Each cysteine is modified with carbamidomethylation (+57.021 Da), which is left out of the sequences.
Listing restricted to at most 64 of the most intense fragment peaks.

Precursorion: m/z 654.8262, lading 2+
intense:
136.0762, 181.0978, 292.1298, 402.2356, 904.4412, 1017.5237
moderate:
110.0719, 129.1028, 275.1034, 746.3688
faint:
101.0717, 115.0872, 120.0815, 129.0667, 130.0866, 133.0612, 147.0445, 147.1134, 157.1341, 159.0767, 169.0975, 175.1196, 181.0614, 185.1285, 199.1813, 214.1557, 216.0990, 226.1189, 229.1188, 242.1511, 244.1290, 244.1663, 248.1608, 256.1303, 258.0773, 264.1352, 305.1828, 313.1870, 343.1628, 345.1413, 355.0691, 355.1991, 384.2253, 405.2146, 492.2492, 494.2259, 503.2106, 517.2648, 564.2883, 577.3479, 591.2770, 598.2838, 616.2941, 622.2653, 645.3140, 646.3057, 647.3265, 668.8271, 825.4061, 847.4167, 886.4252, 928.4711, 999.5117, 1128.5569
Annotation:
147.1134 → y1+ +K
248.1608 → y2+ +T
305.1828 → y3+ +G
402.2356 → y4+ +P
517.2648 → y5+ +D
746.3688 → y7+ +TQ
847.4167 → y8+ +T
904.4412 → y9+ +G
1017.5237 → y10+ +L
292.1298 → b2+ +YQ
405.2146 → b3+ +L
129.1028 → y1-H2O+
130.0866 → y1-NH3+
384.2253 → y4-H2O+
886.4252 → y9-H2O+
999.5117 → y10-H2O+
1128.5569 → y11-NH3+
564.2883 → y11-H2O++
275.1034 → b2-NH3+
264.1352 → a2+
159.0767 → int(GT)
214.1557 → int(QL-CO)
242.1511 → int(QL)
256.1303 → int(PGT)
345.1413 → int(TQD)
101.0717 → imm. Q
136.0762 → imm. Y
Proposed sequence: YQLGTTQDPGTK, probability 99%
Theoretical neutral mass: 1307.6357 Da; Mass error: +1.6 ppm; Protein: Dual E2 ubiquitin-conjugating enzyme/E3 ubiquitin-protein ligase BIRC6 (BIRC6, Q9NR09); Protein's organism: Homo sapiens; Neutral mass: 1307.638 Da; Order taken from the database: Y1-Q2, T6-Q7

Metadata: Taxonomy: Homo sapiens. Tandem mass spectra were obtained by HCD.